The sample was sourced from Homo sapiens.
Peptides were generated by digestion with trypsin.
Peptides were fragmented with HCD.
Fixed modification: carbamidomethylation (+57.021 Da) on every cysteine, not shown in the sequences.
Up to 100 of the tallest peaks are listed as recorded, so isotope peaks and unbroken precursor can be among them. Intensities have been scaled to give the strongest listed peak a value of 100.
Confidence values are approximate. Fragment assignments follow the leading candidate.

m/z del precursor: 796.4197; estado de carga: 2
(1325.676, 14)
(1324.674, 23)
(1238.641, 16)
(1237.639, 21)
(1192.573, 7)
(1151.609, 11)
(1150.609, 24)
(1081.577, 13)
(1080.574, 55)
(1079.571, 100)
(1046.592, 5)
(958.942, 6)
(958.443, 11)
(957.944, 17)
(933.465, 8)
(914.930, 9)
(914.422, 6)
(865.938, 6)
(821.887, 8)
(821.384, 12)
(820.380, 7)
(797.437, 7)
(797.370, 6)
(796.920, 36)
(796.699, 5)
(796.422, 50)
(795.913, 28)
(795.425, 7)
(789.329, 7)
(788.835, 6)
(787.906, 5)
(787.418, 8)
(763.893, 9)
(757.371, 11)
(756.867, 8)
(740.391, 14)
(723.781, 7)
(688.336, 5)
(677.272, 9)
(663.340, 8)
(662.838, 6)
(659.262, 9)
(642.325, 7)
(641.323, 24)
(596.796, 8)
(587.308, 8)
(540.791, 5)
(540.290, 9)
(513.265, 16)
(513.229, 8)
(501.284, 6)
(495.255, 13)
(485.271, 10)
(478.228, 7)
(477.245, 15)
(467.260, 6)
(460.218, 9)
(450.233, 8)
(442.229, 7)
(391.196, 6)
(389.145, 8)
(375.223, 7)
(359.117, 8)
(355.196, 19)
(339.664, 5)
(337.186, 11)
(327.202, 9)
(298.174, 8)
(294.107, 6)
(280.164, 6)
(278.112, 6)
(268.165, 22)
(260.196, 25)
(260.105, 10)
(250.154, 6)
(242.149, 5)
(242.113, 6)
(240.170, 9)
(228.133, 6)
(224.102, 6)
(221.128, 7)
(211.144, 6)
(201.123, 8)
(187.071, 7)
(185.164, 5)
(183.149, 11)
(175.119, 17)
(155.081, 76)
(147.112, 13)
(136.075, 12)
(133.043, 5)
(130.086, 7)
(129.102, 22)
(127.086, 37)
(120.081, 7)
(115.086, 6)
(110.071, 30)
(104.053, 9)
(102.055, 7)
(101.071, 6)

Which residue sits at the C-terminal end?
K, lysine.

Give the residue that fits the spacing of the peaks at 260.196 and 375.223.
Gap of 115.027 observed, consistent with residue mass 115.027 for aspartate (D).

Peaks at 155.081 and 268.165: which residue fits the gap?
Here the gap is 113.084, a match for leucine or isoleucine (L/I) with its residue mass of 113.084.

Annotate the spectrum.
1079.571 [y_9], 155.081 [b_2], 1080.574 [y_9 13C], 796.422 [parent^2], 127.086 [a_2], 796.920 [parent^2 13C], 110.071 [imm(H)], 260.196 [y_2], 1150.609 [y_10], 641.323 [y_5], 1324.674 [y_12], 129.102 [y_1-18], 268.165 [b_3], 1237.639 [y_11], 355.196 [b_4], 1238.641 [y_11 13C], 513.265 [b_6], 1325.676 [y_12 13C], 740.391 [y_6], 147.112 [y_1], 495.255 [b_6-18], 1081.577 [y_9 13C2], 183.149 [int PL-28], 1151.609 [y_10 13C], 337.186 [b_4-18], 485.271 [a_6], 240.170 [a_3], 540.290 [y_9^2], 327.202 [a_4], 201.123 [int LS], 298.174 [int PLS], 787.418 [parent-18^2], 663.340 [y_12^2 13C], 130.086 [y_1-17], 375.223 [y_3], 102.055 [imm(E)], 642.325 [y_5 13C], 442.229 [b_5], 662.838 [y_12^2], 250.154 [b_3-18], 280.164 [int PLS-18], 211.144 [int PL], 787.906 [parent-17^2], 540.791 [y_9^2 13C]

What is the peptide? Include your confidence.
1. GPLSSAPEIVHEDLK	firm

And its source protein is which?
Cyclin-dependent kinase 16 (CDK16, Q00536), residues 61 to 75.

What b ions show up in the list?
b2, b3, b4, b5 and b6.